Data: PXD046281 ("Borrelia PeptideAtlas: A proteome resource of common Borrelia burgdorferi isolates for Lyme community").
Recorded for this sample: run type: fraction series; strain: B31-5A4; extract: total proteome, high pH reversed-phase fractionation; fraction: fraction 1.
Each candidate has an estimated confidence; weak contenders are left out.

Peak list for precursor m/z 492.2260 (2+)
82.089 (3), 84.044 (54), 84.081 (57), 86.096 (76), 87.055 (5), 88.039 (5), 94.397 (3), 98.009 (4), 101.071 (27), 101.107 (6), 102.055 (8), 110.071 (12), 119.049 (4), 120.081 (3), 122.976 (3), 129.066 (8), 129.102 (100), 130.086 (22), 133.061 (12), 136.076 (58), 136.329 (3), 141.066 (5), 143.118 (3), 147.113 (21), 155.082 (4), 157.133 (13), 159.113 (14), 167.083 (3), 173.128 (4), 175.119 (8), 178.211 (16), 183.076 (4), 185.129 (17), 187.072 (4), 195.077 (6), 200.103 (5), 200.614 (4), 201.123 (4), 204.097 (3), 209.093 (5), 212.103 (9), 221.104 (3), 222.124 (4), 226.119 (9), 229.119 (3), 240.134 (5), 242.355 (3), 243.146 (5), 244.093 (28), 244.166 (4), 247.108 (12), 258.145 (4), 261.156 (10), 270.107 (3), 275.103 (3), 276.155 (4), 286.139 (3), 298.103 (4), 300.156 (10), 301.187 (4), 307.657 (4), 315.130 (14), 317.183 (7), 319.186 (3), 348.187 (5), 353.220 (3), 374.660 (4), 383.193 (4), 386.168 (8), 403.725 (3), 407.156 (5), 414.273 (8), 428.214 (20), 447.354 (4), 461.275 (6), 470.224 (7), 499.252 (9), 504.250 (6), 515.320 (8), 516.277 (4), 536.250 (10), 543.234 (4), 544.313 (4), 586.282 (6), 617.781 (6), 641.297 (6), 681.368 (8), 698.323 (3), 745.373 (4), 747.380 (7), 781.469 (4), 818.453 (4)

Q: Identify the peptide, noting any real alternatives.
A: NLNT[+79.9663]ISNK (confidence 0.99)

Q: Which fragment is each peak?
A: 147.113: y1, 261.156: y2, 348.187: y3, 461.275: y4, 129.102: y1-H2O, 130.086: y1-NH3, 243.146: y2-H2O, 544.313: y5-H3PO4, 87.055: a1, 84.081: immonium K-NH3, 86.096: immonium L/I, 101.107: immonium K

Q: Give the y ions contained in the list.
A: y1, y2, y3 and y4.

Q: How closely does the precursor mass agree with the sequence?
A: Compared with the calculated m/z (492.2315), the error amounts to -11.2 ppm.

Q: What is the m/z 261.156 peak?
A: The ion y2 accounts for m/z 261.156: the last 2 residues (NK), charge 1+.